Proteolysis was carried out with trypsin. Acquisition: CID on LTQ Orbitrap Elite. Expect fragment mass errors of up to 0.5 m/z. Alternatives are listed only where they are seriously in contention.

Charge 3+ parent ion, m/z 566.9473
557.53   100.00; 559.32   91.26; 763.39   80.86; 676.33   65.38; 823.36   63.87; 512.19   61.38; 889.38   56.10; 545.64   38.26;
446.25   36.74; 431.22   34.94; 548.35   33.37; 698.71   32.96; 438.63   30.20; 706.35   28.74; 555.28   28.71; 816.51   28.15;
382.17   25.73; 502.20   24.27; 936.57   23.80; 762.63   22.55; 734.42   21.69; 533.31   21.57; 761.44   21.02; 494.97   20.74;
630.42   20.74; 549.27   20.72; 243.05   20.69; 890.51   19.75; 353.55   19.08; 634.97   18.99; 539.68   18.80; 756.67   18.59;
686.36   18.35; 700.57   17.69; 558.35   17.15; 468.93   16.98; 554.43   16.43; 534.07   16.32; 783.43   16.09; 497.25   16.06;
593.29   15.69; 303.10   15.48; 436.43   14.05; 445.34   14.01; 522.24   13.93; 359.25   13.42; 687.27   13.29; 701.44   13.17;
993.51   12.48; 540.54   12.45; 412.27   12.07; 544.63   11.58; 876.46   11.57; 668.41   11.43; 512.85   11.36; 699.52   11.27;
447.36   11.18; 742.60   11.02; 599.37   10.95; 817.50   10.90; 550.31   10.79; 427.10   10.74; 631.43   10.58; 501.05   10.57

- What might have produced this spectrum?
  KDFDAVFLGM[+15.9949]GAQAGR
Reliability: 0.99
Alternatives: none close

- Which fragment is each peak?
  - y3, 303.10
- y4, 431.22
- y5, 502.20
- y6, 559.32
- y7, 706.35
- y8, 763.39
- y8²⁺, 382.17
- y9, 876.46
- y9²⁺, 438.63
- y10²⁺, 512.19
- b6, 676.33
- b7, 823.36
- b7²⁺, 412.27
- b8, 936.57
- b8²⁺, 468.93
- b9, 993.51
- b9²⁺, 497.25
- b11²⁺, 599.37
- b12²⁺, 634.97
- b13²⁺, 698.71
- b14²⁺, 734.42

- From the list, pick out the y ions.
  y3, y4, y5, y6, y7, y8, y9 and y10.

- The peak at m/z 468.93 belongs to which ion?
  The peak at m/z 468.93 belongs to b8²⁺, i.e. the first 8 residues (KDFDAVFL), charge 2+.